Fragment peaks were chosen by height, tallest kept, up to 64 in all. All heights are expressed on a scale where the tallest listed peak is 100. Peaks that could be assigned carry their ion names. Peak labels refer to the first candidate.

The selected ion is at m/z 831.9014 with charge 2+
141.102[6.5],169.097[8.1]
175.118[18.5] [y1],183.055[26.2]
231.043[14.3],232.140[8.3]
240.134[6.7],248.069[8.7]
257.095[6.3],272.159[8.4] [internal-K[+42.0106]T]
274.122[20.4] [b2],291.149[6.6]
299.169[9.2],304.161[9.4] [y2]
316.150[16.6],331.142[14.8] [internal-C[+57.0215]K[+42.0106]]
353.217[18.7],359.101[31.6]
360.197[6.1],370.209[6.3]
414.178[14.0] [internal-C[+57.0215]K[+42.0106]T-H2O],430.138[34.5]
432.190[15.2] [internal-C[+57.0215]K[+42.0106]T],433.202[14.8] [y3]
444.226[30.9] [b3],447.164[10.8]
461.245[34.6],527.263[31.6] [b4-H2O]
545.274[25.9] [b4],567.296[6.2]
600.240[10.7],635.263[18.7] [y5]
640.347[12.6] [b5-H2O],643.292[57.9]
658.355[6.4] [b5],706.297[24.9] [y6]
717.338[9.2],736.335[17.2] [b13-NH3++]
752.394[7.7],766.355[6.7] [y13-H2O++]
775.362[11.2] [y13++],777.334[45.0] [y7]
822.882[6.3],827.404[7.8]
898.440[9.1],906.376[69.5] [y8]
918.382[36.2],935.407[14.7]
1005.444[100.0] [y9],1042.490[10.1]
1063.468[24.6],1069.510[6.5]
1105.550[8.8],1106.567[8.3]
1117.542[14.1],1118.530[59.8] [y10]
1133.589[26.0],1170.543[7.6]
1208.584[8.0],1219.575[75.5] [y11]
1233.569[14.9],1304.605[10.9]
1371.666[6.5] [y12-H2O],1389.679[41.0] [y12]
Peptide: IC[+57.0215]K[+42.0106]TIVEAASDEER
Posterior probability: 99%
Modified residues: carbamidomethylation on C2 and acetylation on K3; Chemical formula: C68H115N19O27S; Share of listed intensity explained: 55%; Source protein: Histone PARylation factor 1 (HPF1, Q9NWY4); Location: 251-264; Species: Homo sapiens; Order not shown by the fragments: S10-D11

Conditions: Sample from Homo sapiens. Conditions of this sample: run type: fraction series; strain: Jurkat; material: cell lysate; extract: ubiquitinated peptides (COFRADIC enrichment); method: Q Exactive. The protease used was trypsin. These are HCD spectra.